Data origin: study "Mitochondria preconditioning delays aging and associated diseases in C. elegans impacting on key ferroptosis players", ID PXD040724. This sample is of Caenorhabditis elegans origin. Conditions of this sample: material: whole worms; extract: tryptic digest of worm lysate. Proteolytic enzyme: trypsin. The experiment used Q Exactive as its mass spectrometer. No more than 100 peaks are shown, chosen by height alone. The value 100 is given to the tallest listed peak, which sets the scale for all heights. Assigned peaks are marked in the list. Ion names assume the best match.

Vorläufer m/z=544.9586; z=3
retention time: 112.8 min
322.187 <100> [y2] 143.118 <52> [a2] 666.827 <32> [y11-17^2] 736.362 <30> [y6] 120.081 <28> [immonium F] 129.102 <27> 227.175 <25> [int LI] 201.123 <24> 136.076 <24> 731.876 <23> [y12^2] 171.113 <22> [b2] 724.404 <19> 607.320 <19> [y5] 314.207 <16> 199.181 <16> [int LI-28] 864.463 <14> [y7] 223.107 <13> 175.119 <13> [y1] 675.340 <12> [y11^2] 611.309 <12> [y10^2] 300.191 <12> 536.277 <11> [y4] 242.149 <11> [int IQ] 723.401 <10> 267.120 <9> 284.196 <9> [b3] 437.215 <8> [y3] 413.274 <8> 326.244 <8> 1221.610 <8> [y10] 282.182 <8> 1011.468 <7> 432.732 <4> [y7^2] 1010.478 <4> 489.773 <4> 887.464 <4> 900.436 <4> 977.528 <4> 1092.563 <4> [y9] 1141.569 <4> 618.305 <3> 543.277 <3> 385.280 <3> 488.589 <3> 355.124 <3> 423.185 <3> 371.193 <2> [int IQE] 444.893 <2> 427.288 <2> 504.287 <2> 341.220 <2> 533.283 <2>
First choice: GLIQEDLKEAVDFR (secure)
Chemical formula: C72H117N19O24
Calculated mass: 1631.8519 Da
Precursor mass error: +1.3 ppm
Matched intensity: 66%
Bonds covered: 11 of 13
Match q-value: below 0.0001
Observed mass: 1631.854 Da
Stretches of unproven order: G1-L2, D6-L7